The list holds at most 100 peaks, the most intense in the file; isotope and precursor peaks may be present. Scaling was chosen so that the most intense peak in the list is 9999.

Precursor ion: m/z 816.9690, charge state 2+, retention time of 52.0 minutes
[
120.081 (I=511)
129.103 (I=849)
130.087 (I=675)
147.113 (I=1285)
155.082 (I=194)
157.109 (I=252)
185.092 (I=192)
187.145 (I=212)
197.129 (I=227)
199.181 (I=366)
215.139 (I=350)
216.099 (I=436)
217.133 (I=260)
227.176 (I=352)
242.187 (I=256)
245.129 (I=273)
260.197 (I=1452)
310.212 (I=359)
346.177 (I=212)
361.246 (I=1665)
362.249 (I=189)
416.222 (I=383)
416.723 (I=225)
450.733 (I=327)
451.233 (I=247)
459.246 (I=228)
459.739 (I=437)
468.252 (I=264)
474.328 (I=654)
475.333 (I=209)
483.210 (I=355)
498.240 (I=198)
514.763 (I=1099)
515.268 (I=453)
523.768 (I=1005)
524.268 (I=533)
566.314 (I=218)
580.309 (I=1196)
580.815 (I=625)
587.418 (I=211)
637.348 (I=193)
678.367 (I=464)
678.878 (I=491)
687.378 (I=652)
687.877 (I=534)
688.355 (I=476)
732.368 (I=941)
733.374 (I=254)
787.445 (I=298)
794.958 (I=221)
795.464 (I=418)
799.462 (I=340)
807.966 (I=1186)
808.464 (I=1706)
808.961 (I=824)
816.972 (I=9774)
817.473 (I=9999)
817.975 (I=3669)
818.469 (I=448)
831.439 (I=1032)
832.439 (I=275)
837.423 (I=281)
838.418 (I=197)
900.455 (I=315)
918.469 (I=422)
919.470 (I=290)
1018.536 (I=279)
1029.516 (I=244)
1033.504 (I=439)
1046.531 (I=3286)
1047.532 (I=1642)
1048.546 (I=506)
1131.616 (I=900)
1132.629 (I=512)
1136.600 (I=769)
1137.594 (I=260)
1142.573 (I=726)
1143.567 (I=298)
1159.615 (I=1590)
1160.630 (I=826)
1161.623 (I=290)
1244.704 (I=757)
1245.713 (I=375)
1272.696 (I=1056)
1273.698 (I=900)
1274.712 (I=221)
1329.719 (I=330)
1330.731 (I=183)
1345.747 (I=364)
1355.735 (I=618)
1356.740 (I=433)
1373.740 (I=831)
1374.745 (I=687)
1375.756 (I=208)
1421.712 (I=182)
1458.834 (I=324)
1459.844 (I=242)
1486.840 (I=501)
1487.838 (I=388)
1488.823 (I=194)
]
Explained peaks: 147.113: y1, 260.197: y2, 361.246: y3, 474.328: y4, 587.418: y5, 732.368: b6, 831.439: b7, 416.222: b7 2+, 918.469: b8, 459.739: b8 2+, 1046.531: b9, 523.768: b9 2+, 1159.615: b10, 580.309: b10 2+, 1272.696: b11, 1373.740: b12, 687.378: b12 2+, 1486.840: b13, 129.103: y1-H2O, 130.087: y1-NH3, 242.187: y2-H2O, 1458.834: y13-H2O, 900.455: b8-H2O, 450.733: b8-H2O 2+, 514.763: b9-H2O 2+, 1355.735: b12-H2O, 678.367: b12-H2O 2+, 1018.536: a9, 1131.616: a10, 1244.704: a11, 1345.747: a12, 807.966: precursor-H2O 2+, 808.464: precursor-NH3 2+, 816.972: precursor 2+, 187.145: internal-LT-CO, 197.129: internal-LT-H2O, 199.181: internal-IL-CO, 215.139: internal-LT, 216.099: internal-SQ, 217.133: internal-PF-CO, 227.176: internal-IL, 245.129: internal-PF, 346.177: internal-PFT, 120.081: imm(F), 362.249: y3 isotope, 416.723: b7 2+ isotope, 451.233: b8-H2O 2+ isotope, 475.333: y4 isotope, 515.268: b9-H2O 2+ isotope, 524.268: b9 2+ isotope, 580.815: b10 2+ isotope, 687.877: b12 2+ isotope, 733.374: b6 isotope, 808.961: precursor-NH3 2+ isotope, 817.473: precursor 2+ isotope, 817.975: precursor 2+ 2nd isotope, 832.439: b7 isotope, 919.470: b8 isotope, 1047.532: b9 isotope, 1245.713: a11 isotope, 1273.698: b11 isotope, 1274.712: b11 2nd isotope, 1356.740: b12-H2O isotope, 1374.745: b12 isotope, 1375.756: b12 2nd isotope, 1459.844: y13-H2O isotope, 1487.838: b13 isotope
Candidate: RPFTTEVSQILTLK, probability 0.99
Modifications: none; Elemental formula: C74H125N19O22; Theoretical neutral mass: 1631.9247 Da; Precursor error: -0.7 ppm; Backbone bonds with an ion: 8 of 13; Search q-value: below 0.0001; Order taken from the database: R1-E6

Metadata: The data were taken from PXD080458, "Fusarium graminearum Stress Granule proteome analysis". Species of origin: Fusarium graminearum. Experimental condition: extract: stress granule-enriched fraction. Peptides were generated by digestion with trypsin. Measurements were performed with Q Exactive as the instrument.